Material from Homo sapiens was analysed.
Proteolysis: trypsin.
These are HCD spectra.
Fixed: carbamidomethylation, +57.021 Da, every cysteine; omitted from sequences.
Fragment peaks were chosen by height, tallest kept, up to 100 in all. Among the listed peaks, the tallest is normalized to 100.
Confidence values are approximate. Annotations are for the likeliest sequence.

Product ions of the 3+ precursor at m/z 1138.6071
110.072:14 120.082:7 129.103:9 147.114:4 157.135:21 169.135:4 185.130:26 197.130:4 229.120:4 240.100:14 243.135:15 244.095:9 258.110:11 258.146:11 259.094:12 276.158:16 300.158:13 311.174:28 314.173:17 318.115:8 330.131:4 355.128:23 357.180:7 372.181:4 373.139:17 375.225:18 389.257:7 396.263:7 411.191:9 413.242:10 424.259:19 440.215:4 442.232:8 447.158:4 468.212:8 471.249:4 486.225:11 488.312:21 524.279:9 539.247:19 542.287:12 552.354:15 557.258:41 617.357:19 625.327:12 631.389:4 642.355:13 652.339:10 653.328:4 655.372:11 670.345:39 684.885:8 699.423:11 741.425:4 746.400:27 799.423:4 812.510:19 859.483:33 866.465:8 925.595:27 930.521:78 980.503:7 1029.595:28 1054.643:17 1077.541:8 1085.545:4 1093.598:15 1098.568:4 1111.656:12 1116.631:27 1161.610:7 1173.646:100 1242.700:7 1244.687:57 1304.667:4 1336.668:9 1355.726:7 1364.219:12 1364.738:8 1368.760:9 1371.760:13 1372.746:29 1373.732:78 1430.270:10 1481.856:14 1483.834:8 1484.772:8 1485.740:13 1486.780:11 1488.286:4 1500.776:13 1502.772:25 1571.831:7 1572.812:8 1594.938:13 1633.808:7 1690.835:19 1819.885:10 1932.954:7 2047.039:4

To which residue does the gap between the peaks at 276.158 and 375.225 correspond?
They sit 99.067 apart, and that matches valine (V) (residue mass 99.068).

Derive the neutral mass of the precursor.
The calculation (m/z − 1.00728) × 3 returns 3412.799 Da.

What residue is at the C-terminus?
K (lysine).

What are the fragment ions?
147.114 -> y1, 276.158 -> y2, 375.225 -> y3, 488.312 -> y4, 617.357 -> y5, 746.400 -> y6, 859.483 -> y7, 930.521 -> y8, 1029.595 -> y9, 1116.631 -> y10, 1173.646 -> y11, 1244.687 -> y12, 1373.732 -> y13, 1502.772 -> y14, 1633.808 -> y15, 1690.835 -> y16, 1819.885 -> y17, 1932.954 -> y18, 1372.746 -> y25(2+), 1486.780 -> y27(2+), 185.130 -> b2, 314.173 -> b3, 442.232 -> b4, 557.258 -> b5, 670.345 -> b6, 866.465 -> b8, 980.503 -> b9, 1093.598 -> b10, 1368.760 -> b12, 684.885 -> b12(2+), 1481.856 -> b13, 741.425 -> b13(2+), 1594.938 -> b14, 129.103 -> y1-18, 258.146 -> y2-18, 1355.726 -> y13-18, 1484.772 -> y14-18, 1485.740 -> y14-17, 1364.219 -> y25-17(2+), 539.247 -> b5-18, 652.339 -> b6-18, 653.328 -> b6-17, 157.135 -> a2, 642.355 -> a6, 169.135 -> int(PV-28), 197.130 -> int(PV), 229.120 -> int(DL), 240.100 -> int(EQ-18), 243.135 -> int(LE), 244.095 -> int(QD), 258.110 -> int(EQ), 259.094 -> int(EE), 300.158 -> int(IEG), 311.174 -> int(PVN), 318.115 -> int(EGM), 330.131 -> int(EEA), 355.128 -> int(EQD-18), 357.180 -> int(QDL), 372.181 -> int(LEE), 373.139 -> int(EQD), 389.257 -> int(IKF), 413.242 -> int(IIEG), 424.259 -> int(LPVN), 447.158 -> int(EGME), 471.249 -> int(EELV), 486.225 -> int(LEQD), 552.354 -> int(PVNIK), 699.423 -> int(PVNIKF), 120.082 -> imm(F)

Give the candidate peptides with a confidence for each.
ALEQDLPVNIKFIIEGMEEAGSVALEELVEK
Confidence in the match: 99%

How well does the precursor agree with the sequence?
The theoretical m/z is 1138.5969, which gives an error of +9.0 ppm.

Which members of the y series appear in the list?
y1, y2, y3, y4, y5, y6, y7, y8, y9, y10, y11, y12, y13, y14, y15, y16, y17, y18, y25 and y27.

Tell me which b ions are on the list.
b2, b3, b4, b5, b6, b8, b9, b10, b12, b13 and b14.

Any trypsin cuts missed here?
1: after K11.